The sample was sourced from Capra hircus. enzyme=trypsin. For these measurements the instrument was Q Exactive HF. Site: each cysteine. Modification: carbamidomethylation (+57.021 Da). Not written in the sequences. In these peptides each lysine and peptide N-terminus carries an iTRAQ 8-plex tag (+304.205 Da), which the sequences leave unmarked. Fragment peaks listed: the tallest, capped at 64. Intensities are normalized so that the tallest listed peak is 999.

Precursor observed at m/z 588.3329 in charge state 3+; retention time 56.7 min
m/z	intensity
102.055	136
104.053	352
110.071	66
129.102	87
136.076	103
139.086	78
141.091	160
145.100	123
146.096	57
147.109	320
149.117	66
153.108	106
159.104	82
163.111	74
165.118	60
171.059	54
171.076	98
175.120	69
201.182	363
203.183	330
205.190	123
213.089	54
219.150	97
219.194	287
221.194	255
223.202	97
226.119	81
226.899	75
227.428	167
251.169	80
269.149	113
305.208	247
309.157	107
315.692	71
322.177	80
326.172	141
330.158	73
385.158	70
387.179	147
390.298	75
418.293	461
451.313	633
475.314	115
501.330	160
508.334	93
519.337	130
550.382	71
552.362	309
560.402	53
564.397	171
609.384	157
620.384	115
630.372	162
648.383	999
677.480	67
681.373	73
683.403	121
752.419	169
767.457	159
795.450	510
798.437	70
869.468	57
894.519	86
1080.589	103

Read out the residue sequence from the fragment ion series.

In neutral form, the 3+ precursor at m/z 588.3329 has a mass of 1761.977 Da.

y fragments, read from the C-terminus, starting with one water and one proton (19.018):
y1 451.313: +432.295 = K(+304.21)
y2 552.362: +101.049 = T
y3 683.403: +131.041 = M
y4 798.437: +115.034 = D
y5 869.468: +71.031 = A
MH+ exceeds the last y ion by 893.52, corresponding to a gap (residues unknown)

b series, N-terminal residue first, counted from a proton (1.007):
b1 418.293: +417.286 = L/I with the terminal +304.21
b2 519.337: +101.044 = T
b3 648.383: +129.046 = E
b4 795.450: +147.067 = F
b5 894.519: +99.069 = V
b? 1080.589: +186.070 = a gap, perhaps W, or A + D, or E + G
Going from the last b ion to the whole peptide (MH+ minus water): 664.38 = a gap (residues unknown)

The assignment is LTEFVADMTK, and calculation gives its mass as 1761.980 Da. These steps cannot tell L from I.

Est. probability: 99%
Fragment ions:
- Imm-E, 102.055
- Imm-M, 104.053
- a1, 390.298
- b1, 418.293
- y1, 451.313
- b2-H2O, 501.330
- b2, 519.337
- y2, 552.362
- a3, 620.384
- b3-H2O, 630.372
- b3, 648.383
- y3, 683.403
- a4, 767.457
- b4, 795.450
- y4, 798.437
- y5, 869.468
- b5, 894.519
- b7, 1080.589